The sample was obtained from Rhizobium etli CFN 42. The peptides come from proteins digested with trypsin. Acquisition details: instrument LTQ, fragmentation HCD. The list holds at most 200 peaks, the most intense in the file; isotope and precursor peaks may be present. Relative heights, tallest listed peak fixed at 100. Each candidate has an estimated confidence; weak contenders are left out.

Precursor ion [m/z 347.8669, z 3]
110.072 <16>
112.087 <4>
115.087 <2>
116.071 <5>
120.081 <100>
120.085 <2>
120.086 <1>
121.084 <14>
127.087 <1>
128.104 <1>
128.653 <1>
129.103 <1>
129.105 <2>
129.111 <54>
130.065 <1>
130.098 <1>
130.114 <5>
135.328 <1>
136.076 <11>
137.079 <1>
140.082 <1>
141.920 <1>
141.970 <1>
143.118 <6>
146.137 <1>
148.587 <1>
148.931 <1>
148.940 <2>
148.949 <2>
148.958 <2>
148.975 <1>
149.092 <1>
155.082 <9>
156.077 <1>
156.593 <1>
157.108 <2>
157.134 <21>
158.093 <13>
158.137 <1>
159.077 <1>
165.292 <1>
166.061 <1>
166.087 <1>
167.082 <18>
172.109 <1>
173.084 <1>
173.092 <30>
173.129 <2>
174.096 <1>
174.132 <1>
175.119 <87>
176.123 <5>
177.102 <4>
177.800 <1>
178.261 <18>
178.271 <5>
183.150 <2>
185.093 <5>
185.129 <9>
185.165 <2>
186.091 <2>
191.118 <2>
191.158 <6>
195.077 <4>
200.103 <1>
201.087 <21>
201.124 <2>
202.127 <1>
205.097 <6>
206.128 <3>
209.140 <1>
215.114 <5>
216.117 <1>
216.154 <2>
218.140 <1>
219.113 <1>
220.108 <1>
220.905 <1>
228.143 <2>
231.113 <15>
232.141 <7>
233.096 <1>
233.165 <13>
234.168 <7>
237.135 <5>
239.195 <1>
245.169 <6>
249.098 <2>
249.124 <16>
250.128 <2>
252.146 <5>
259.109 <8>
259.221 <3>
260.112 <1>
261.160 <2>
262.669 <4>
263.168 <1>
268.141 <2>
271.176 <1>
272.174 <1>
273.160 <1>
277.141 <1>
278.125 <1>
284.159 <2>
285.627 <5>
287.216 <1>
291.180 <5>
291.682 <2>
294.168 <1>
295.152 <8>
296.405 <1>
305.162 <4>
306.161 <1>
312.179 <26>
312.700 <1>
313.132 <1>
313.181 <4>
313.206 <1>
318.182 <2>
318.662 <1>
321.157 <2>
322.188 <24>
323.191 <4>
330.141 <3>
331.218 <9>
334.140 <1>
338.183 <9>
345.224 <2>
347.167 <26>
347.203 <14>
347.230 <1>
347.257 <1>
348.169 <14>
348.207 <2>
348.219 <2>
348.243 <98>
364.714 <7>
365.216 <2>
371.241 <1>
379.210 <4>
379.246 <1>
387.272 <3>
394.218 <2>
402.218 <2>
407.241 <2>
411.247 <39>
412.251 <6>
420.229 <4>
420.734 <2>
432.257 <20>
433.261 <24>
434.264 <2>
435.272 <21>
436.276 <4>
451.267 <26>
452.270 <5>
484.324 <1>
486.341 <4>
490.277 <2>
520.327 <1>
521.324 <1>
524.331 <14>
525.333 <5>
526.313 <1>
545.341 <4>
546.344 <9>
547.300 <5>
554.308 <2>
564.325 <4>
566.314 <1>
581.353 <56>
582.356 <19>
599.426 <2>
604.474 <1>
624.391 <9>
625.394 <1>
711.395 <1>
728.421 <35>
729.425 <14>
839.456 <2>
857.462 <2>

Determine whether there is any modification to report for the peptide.
Nope.

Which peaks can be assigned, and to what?
110.072 (immonium H) | 112.087 (immonium R-NH3) | 120.081 (immonium F) | 121.084 (immonium F+i) | 156.593 (y2^2) | 157.108 (y1-H2O) | 157.134 (a2) | 158.093 (y1-NH3) | 158.137 (a2+i) | 173.092 (int AE-CO) | 174.096 (int AE-CO+i) | 175.119 (y1) | 176.123 (y1+i) | 177.102 (int FG-CO) | 185.129 (b2) | 201.087 (int AE) | 205.097 (int FG) | 206.128 (y3^2) | 209.140 (int VH-CO) | 237.135 (int VH) | 262.669 (y4^2) | 263.168 (y4^2+i) | 291.180 (y5^2) | 291.682 (y5^2+i) | 294.168 (y2-H2O) | 295.152 (y2-NH3) | 312.179 (y2) | 313.181 (y2+i) | 318.182 (int FGL) | 334.140 (int EFG) | 364.714 (y6^2) | 365.216 (y6^2+i) | 394.218 (y3-NH3) | 407.241 (int GLVH) | 411.247 (y3) | 412.251 (y3+i) | 420.229 (y7-H2O^2) | 420.734 (y7-H2O^2+i) | 524.331 (y4) | 525.333 (y4+i) | 564.325 (y5-NH3) | 581.353 (y5) | 582.356 (y5+i) | 711.395 (y6-NH3) | 728.421 (y6) | 729.425 (y6+i) | 839.456 (y7-H2O) | 857.462 (y7)

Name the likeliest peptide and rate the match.
LAEFGLVHR (high, 99%)

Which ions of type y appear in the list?
y1, y2, y3, y4, y5, y6 and y7.